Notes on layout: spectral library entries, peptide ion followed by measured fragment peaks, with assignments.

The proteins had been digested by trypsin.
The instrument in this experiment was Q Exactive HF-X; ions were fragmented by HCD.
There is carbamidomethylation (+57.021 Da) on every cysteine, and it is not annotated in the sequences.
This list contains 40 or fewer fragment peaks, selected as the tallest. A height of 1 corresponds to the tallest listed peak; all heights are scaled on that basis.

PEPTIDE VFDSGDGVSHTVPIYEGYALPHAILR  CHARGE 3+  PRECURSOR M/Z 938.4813
1. m/z 1612.879 intensité 0.20 <y14>
2. m/z 1411.676 intensité 0.15 <b14>
3. m/z 1402.734 intensité 0.16 <y12>
4. m/z 1303.602 intensité 0.06
5. m/z 1284.132 intensité 0.10 <y24^2>
6. m/z 1240.661 intensité 0.11
7. m/z 1239.687 intensité 0.19 <y11>
8. m/z 1201.543 intensité 0.38 <b12>
9. m/z 1183.532 intensité 0.17 <b12-H2O>
10. m/z 1165.526 intensité 0.07
11. m/z 1112.633 intensité 0.09
12. m/z 1110.642 intensité 0.41 <y10>
13. m/z 1102.471 intensité 0.16 <b11>
14. m/z 1084.467 intensité 0.07 <b11-H2O>
15. m/z 1053.609 intensité 0.13 <y9>
16. m/z 955.408 intensité 0.08
17. m/z 940.417 intensité 0.06
18. m/z 890.559 intensité 0.39 <y8>
19. m/z 881.414 intensité 0.07
20. m/z 820.353 intensité 0.06
21. m/z 819.520 intensité 0.24 <y7>
22. m/z 807.448 intensité 0.10
23. m/z 722.834 intensité 0.07
24. m/z 722.333 intensité 0.07
25. m/z 706.437 intensité 1.00 <y6>
26. m/z 706.312 intensité 0.07
27. m/z 649.809 intensité 0.08 <b13^2>
28. m/z 609.381 intensité 0.07 <y5>
29. m/z 598.360 intensité 0.08
30. m/z 472.323 intensité 0.13 <y4>
31. m/z 353.721 intensité 0.17 <y6^2>
32. m/z 350.133 intensité 0.13 <FDS internal>
33. m/z 315.203 intensité 0.09
34. m/z 304.997 intensité 0.11
35. m/z 293.112 intensité 0.07 <YE internal>
36. m/z 292.128 intensité 0.06 <GYA internal>
37. m/z 288.203 intensité 0.06 <y2>
38. m/z 247.144 intensité 0.10 <b2>
39. m/z 219.148 intensité 0.33 <a2>
40. m/z 211.144 intensité 0.11 <PI internal>
Probability correct: 0.99